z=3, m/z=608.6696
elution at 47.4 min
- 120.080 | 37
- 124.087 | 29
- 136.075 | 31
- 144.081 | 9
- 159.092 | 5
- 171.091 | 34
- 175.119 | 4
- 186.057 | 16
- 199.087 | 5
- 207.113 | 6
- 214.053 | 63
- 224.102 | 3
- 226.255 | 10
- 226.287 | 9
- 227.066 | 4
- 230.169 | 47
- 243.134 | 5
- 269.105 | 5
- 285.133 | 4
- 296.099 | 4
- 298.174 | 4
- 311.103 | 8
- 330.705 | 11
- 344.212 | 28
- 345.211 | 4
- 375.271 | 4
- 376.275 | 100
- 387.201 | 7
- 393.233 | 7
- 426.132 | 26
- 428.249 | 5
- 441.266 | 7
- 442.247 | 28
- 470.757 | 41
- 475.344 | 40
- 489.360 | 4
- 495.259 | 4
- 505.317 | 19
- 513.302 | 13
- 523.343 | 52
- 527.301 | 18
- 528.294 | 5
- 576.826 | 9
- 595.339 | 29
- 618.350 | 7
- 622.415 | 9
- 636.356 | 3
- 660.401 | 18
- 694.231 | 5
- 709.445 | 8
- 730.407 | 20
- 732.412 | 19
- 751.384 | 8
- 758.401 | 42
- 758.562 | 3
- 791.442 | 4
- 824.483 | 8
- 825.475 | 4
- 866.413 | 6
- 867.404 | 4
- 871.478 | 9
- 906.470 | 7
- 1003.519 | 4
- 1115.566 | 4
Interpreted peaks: 376.275 (y1), 475.344 (y2), 622.415 (y3), 709.445 (y4), 824.483 (y5), 344.212 (b1), 441.266 (b2), 595.339 (b4), 758.401 (b5), 871.478 (b6), 1115.566 (b8), 730.407 (a5), 120.080 (F immonium), 136.075 (Y immonium), 230.169 (whole tag)
Match: [+229.1629]-NPPGYLEDSFVK[+229.1629] [99%]
Molecular formula: C79[13C]8H132N16[15N]2O24
Calculated monoisotopic mass: 1822.9871 Da
Precursor mass error: -0.1 ppm
Matched intensity: 42%
Cleavages seen: 10 of 11
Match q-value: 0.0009

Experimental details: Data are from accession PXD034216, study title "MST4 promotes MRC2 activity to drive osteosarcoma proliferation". The sample was sourced from Homo sapiens. Recorded for this sample: strain: SaOS-2; material: osteosarcoma cells; tmt mix: MST4 overexpression and empty vector control, three replicates each. The sample was digested using trypsin. Instrument and fragmentation method: Orbitrap Fusion, HCD.